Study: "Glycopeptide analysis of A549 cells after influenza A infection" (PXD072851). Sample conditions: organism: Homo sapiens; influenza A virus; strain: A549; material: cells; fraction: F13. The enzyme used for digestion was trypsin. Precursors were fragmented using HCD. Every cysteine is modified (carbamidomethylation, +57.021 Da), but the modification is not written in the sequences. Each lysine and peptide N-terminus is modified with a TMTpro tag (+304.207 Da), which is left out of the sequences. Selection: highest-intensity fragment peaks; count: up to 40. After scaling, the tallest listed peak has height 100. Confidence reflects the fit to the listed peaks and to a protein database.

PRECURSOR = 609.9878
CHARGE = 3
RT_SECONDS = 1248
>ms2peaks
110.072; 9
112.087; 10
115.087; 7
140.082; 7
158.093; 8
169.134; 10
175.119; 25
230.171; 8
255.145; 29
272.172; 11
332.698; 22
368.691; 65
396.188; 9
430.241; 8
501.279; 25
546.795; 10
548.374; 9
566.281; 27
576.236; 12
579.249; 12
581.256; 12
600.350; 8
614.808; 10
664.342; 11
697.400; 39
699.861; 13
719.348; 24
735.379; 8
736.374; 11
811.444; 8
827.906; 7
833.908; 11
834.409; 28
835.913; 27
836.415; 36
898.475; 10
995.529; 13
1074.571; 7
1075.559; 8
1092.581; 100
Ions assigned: 1092.581 [y11], 368.691 [b3(2+)], 697.400 [y7], 255.145 [y2-NH3], 566.281 [b7(2+)], 175.119 [y1], 501.279 [y5], 719.348 [b3-NH3], 995.529 [y10], 699.861 [b10(2+)], 272.172 [y2], 736.374 [b3], 664.342 [b9(2+)], 546.795 [y11(2+)], 112.087 [imm R-NH3], 614.808 [b8(2+)], 898.475 [y9], 396.188 [int. PPSN], 600.350 [y6], 158.093 [y1-NH3], 1075.559 [y11-NH3], 735.379 [b11(2+)], 430.241 [y4], 811.444 [y8], 1074.571 [y11-H2O]
Shortlist:
#1 CRDPPSNPVAASPR (prob. 0.99)
PTMs: only the fixed ones; Elemental formula: C70[13C]7H127N23[15N]2O24S; Precursor error: +1.8 ppm; Backbone bonds with an ion: 11 of 13; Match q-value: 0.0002; From protein: Zinc finger protein 280C (ZNF280C, Q8ND82); Protein positions: 94-107; Organism: Homo sapiens; Order not fixed by the main ion series: C1-D3